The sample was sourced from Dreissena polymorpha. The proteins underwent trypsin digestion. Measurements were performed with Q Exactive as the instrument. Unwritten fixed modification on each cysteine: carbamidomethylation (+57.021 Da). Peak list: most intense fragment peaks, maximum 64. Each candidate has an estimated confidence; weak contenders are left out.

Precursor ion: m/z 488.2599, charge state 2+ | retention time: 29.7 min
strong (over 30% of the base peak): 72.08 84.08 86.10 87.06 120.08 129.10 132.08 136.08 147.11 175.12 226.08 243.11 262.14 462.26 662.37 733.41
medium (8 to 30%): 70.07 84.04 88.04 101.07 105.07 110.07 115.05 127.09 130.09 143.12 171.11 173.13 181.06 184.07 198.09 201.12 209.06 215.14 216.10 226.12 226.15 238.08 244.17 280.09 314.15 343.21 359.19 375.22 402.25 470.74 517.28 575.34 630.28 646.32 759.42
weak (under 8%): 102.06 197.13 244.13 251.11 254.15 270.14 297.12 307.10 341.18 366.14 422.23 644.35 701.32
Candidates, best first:
  NQASISLDK	99%
Modified residues: none; Monoisotopic mass: 974.5033 Da; Mass error: +2.0 ppm; Intensity explained: 50%; Bond coverage: 7 of 8; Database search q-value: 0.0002; Protein: SH3 domain-containing protein (DPMN_053026, A0A9D4CMY5)
Matched peaks:
immonium Q-NH3: 84.04
immonium K-NH3: 84.08
immonium L/I: 86.10
a1: 87.06
immonium D: 88.04
immonium Q: 101.07
y1-H2O: 129.10
y1-NH3: 130.09
y1: 147.11
b2-NH3: 226.08
b2: 243.11
y2-H2O: 244.13
y2: 262.14
b3-NH3: 297.12
b3: 314.15
int. ASIS: 359.19
y3: 375.22
y8-H2O++: 422.23
y4: 462.26
y5: 575.34
y6: 662.37
y7: 733.41